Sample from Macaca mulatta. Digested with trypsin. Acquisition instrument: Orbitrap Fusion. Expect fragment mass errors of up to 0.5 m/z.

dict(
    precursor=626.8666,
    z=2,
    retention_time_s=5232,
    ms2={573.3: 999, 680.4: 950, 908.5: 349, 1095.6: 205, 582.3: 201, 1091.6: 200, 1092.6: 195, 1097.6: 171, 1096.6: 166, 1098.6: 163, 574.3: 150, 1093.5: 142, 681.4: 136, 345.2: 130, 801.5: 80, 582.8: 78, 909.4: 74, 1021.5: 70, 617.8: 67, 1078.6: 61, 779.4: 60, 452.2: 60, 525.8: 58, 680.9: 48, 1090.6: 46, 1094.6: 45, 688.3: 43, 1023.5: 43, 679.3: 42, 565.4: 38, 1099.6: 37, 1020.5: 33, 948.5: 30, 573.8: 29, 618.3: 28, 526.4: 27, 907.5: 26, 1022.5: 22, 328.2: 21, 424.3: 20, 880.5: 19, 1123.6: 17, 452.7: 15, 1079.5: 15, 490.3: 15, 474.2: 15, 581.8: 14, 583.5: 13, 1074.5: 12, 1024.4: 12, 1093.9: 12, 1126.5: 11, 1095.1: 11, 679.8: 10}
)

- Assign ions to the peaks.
  345.2 y3 +LGR
573.3 y5 +VE
688.3 y6 +D
801.5 y7 +L
452.2 b1 +(+304.21)-F
565.4 b2 +L
680.4 b3 +D
779.4 b4 +V
908.5 b5 +E
1021.5 b6 +L
1078.6 b7 +G
328.2 y3-NH3
424.3 a1
617.8 prec-H2O++
909.4 b5 M+1
1022.5 b6 M+1
1079.5 b7 M+1

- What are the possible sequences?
  (+304.21)-FLDVELGR
ID confidence: high, 99%

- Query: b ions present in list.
  b1, b2, b3, b4, b5, b6 and b7.